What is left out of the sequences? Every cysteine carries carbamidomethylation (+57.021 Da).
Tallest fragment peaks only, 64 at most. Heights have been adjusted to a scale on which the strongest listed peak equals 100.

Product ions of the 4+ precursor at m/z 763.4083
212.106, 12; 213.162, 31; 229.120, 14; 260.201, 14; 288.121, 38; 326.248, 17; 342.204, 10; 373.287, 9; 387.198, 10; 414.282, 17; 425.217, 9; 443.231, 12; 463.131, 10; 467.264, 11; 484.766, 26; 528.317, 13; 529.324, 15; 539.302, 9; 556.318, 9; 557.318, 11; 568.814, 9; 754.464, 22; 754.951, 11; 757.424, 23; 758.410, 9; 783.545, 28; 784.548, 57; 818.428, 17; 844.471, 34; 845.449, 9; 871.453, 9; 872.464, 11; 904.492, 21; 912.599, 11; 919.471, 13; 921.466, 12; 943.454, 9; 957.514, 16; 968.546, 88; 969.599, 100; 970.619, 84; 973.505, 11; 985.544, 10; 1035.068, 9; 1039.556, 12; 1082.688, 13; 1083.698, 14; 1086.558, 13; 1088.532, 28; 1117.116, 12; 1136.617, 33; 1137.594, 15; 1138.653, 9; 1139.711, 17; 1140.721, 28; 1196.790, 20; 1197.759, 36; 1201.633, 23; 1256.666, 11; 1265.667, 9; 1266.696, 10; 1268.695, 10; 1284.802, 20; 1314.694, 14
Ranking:
#1 SAEVEMTAYVILAHVTAQPAPNPEDLKR, 90%
Elemental formula: C134H216N36O43S
Backbone bonds with an ion: 9 of 27
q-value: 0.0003
Organism: Bos taurus
Precursor neutral mass: 3049.604 Da
Residues the ladder does not order: S1-E3, V4-Y9, A13-Q18, P23-R28
Fragment matches:
212.106, 12 (unassigned); 213.162, 31 (unassigned); 229.120, 14 (unassigned); 260.201, 14 (unassigned); 288.121, 38 (b3+); 326.248, 17 (unassigned); 342.204, 10 (unassigned); 373.287, 9 (unassigned); 387.198, 10 (unassigned); 414.282, 17 (unassigned); 425.217, 9 (unassigned); 443.231, 12 (unassigned); 463.131, 10 (unassigned); 467.264, 11 (unassigned); 484.766, 26 (y8++); 528.317, 13 (unassigned); 529.324, 15 (unassigned); 539.302, 9 (unassigned); 556.318, 9 (unassigned); 557.318, 11 (unassigned); 568.814, 9 (y10++); 754.464, 22 (unassigned); 754.951, 11 (unassigned); 757.424, 23 (y6+); 758.410, 9 (unassigned); 783.545, 28 (unassigned); 784.548, 57 (unassigned); 818.428, 17 (unassigned); 844.471, 34 (unassigned); 845.449, 9 (unassigned); 871.453, 9 (y7+); 872.464, 11 (y16++); 904.492, 21 (unassigned); 912.599, 11 (unassigned); 919.471, 13 (unassigned); 921.466, 12 (unassigned); 943.454, 9 (unassigned); 957.514, 16 (unassigned); 968.546, 88 (unassigned); 969.599, 100 (unassigned); 970.619, 84 (unassigned); 973.505, 11 (unassigned); 985.544, 10 (y18++); 1035.068, 9 (y19++); 1039.556, 12 (y9+); 1082.688, 13 (unassigned); 1083.698, 14 (unassigned); 1086.558, 13 (unassigned); 1088.532, 28 (unassigned); 1117.116, 12 (unassigned); 1136.617, 33 (y10+); 1137.594, 15 (unassigned); 1138.653, 9 (unassigned); 1139.711, 17 (unassigned); 1140.721, 28 (unassigned); 1196.790, 20 (unassigned); 1197.759, 36 (unassigned); 1201.633, 23 (unassigned); 1256.666, 11 (unassigned); 1265.667, 9 (unassigned); 1266.696, 10 (unassigned); 1268.695, 10 (unassigned); 1284.802, 20 (unassigned); 1314.694, 14 (unassigned)

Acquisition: The sample was obtained from Homo sapiens. Recorded for this sample: strain: HK-2; material: cells; treatment: sodium oxalate. The protein sample was treated with trypsin for digestion. The spectra come from Q Exactive, and fragmentation was by HCD.